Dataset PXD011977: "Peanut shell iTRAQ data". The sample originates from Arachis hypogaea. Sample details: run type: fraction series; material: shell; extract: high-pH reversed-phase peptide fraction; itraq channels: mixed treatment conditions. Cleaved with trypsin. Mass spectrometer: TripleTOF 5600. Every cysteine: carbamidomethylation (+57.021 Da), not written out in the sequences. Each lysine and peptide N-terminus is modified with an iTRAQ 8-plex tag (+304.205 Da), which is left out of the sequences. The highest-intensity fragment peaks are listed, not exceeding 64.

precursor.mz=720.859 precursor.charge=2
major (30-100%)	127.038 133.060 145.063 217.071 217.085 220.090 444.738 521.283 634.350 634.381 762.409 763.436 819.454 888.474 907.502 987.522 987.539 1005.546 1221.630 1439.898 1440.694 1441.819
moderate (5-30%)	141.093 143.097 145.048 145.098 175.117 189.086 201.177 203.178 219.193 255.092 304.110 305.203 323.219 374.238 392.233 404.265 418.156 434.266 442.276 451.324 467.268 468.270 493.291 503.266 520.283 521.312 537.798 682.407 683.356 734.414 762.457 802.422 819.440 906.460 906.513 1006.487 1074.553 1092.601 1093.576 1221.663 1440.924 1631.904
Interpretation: SEIQGSVSESGG (99%)
PTMs: only the fixed ones | Cleavages seen: 7 of 11 | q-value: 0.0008 | Taxon: Arachis hypogaea | Measured neutral mass: 1439.703 Da
Marked peaks:
y2: 133.060
y3: 220.090
y5-H2O: 418.156
a2: 493.291
b2: 521.283
b3: 634.381
b5-NH3: 802.422
b5: 819.454
b6-H2O: 888.474
b7-H2O: 987.539
b7: 1005.546
b8-H2O: 1074.553
b8: 1092.601
b9: 1221.630